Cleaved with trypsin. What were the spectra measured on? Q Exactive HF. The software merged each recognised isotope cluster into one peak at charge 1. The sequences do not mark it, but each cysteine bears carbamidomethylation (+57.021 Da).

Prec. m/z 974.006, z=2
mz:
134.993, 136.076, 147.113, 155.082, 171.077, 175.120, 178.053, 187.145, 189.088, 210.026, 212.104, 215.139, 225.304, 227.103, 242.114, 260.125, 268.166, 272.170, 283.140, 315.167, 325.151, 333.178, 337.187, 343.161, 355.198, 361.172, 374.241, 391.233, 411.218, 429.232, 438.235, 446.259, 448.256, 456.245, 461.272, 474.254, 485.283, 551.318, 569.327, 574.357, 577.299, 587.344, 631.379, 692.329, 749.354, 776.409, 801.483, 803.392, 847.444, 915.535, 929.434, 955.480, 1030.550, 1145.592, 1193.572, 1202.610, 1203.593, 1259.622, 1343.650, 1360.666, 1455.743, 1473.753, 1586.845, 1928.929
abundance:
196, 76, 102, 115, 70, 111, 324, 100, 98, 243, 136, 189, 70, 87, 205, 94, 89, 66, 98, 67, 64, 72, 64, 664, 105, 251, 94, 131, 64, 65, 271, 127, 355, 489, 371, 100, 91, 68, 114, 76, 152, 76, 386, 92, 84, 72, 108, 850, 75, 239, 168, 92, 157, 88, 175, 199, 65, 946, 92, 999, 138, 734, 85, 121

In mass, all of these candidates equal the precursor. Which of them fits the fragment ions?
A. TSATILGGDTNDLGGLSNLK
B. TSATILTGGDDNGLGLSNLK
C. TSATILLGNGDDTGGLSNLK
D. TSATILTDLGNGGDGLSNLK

The answer is B.

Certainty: very high
Interpreted peaks: 147.113: y1, 171.077: b2-H2O, 187.145: TI-CO internal, 189.088: b2, 215.139: TI internal, 242.114: b3-H2O, 260.125: b3, 315.167: LSN internal, 333.178: a4, 343.161: b4-H2O, 361.172: b4, 374.241: y3, 446.259: a5, 456.245: b5-H2O, 461.272: y4, 474.254: b5, 569.327: b6-H2O, 574.357: y5, 587.344: b6, 631.379: y6, 801.483: y8, 915.535: y9, 1030.550: y10, 1145.592: y11, 1202.610: y12, 1259.622: y13, 1343.650: y14-NH3, 1360.666: y14, 1455.743: y15-H2O, 1473.753: y15, 1586.845: y16